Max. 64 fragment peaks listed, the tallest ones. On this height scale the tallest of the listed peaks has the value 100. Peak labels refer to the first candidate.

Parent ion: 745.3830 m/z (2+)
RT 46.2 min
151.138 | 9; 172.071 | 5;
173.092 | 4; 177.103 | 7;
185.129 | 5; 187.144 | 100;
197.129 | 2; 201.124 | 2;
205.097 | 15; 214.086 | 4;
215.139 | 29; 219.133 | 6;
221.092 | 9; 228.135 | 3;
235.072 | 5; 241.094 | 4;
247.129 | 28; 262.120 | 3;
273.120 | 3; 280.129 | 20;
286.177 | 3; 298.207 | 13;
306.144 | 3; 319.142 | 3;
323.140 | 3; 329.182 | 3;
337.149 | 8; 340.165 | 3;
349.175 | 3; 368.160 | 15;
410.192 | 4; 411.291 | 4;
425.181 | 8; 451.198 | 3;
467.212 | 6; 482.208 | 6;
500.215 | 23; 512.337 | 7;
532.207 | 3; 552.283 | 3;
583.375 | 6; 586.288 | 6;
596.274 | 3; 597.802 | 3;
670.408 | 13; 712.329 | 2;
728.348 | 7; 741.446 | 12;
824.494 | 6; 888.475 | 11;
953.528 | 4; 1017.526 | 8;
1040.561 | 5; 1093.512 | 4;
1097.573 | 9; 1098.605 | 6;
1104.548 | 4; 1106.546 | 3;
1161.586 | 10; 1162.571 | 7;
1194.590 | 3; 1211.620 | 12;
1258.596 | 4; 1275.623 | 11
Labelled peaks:
y1	151.138
y2	298.207
y3	411.291
y4	512.337
y5	583.375
y6	670.408
y7	741.446
y8	888.475
y9	1017.526
y10	1104.548
y11	1161.586
y12	1275.623
b2	215.139
b3	329.182
y9-CH4SO	953.528
y10-CH4SO	1040.561
y11-CH4SO	1097.573
y12-CH4SO	1211.620
y12-NH3	1258.596
b2-H2O	197.129
a2	187.144
internal-NG	172.071
internal-AT	173.092
internal-LN	228.135
internal-ATL	286.177
Likeliest peptide: TLNGSEM[Oxidation]ASATLFK[Label:2H(4)], probability 99%
Modified residues: oxidation on M7 and a SILAC label on K14 | Elemental formula: C63H100[2H]4N16O23S | Matched intensity: 54% | Cleavages seen: 12 of 13 | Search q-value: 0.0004 | From protein: Sex comb on midleg-like protein 2 (SCML2, Q9UQR0) | Organism: Homo sapiens | Observed mass: 1488.751 Da

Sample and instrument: In terms of species, the sample is from Homo sapiens. Conditions of this sample: strain: HAP1; material: cells; dose: 5 µM; time: 4 hours; extract: diGly (ubiquitin remnant) peptide enrichment. Enzymatic digestion was performed using trypsin. The instrument in this experiment was Q Exactive Plus; ions were fragmented by HCD.